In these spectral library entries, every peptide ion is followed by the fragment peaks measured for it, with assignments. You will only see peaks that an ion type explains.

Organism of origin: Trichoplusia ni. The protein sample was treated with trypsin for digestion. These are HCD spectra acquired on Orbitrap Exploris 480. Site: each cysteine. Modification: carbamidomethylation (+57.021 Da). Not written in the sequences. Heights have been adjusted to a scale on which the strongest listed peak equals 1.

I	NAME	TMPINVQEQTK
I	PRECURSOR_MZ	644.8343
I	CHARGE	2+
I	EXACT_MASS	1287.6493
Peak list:
- 129.1022 | 0.11 = y1-H2O
- 130.0865 | 0.08 = y1-NH3
- 147.1127 | 0.10 = y1
- 183.1490 | 1.00 = int PI-CO
- 205.1001 | 0.73 = a2
- 211.1437 | 0.26 = int PI
- 230.1141 | 0.05 = int QT
- 233.0952 | 0.21 = b2
- 248.1601 | 0.09 = y2
- 258.1087 | 0.09 = int QE
- 325.1870 | 0.35 = int PIN
- 359.1950 | 0.05 = y3-NH3
- 424.2539 | 0.06 = int PINV
- 505.2617 | 0.14 = y4
- 520.2739 | 0.10 = y9-NH3++
- 528.7874 | 0.66 = y9++
- 552.3137 | 0.07 = int PINVQ
- 633.3184 | 0.29 = y5
- 681.3585 | 0.06 = int PINVQE
- 732.3871 | 0.24 = y6
- 829.4049 | 0.08 = y7-NH3
- 846.4310 | 1.00 = y7
- 959.5173 | 0.27 = y8
- 1056.5680 | 0.78 = y9
Chance of being right: 0.99

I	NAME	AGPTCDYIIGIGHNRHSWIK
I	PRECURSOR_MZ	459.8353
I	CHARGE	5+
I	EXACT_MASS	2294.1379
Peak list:
- 129.0655 | 0.05 = b2
- 129.1021 | 0.16 = y1-H2O
- 130.0860 | 0.11 = y1-NH3
- 133.0429 | 0.08 = immonium C(cam)
- 136.0756 | 0.82 = immonium Y
- 143.1178 | 0.20 = int IG-CO
- 147.1127 | 0.19 = y1
- 159.0913 | 0.04 = immonium W
- 171.1125 | 0.11 = int IG
- 181.0963 | 0.03 = int PT-H2O
- 199.1068 | 0.04 = int PT
- 251.1020 | 0.08 = int DY-CO
- 256.1283 | 0.03 = int GPT
- 260.1968 | 0.08 = y2
- 276.0641 | 0.04 = int CD
- 279.0966 | 0.03 = int DY
- 309.1551 | 0.06 = b4-H2O
- 327.1660 | 0.04 = b4
- 378.8665 | 0.04 = y9+++
- 416.5625 | 0.03 = y10+++
- 435.5698 | 0.29 = y11+++
- 473.2647 | 0.21 = y12+++
- 474.1644 | 0.20 = int PTCD
- 533.3061 | 0.03 = y4
- 539.2875 | 0.06 = y8++
- 567.7987 | 0.37 = y9++
- 602.2244 | 0.18 = b6
- 624.3401 | 0.14 = y10++
- 637.2263 | 0.05 = int PTCDY
- 643.8469 | 0.07 = y11-H2O++
- 644.3447 | 0.09 = y11-NH3++
- 652.8517 | 1.00 = y11++
- 709.3936 | 0.28 = y12++
- 747.2750 | 0.04 = b7-H2O
- 765.2866 | 0.13 = b7
- 940.5084 | 0.03 = y7
Chance of being right: 0.99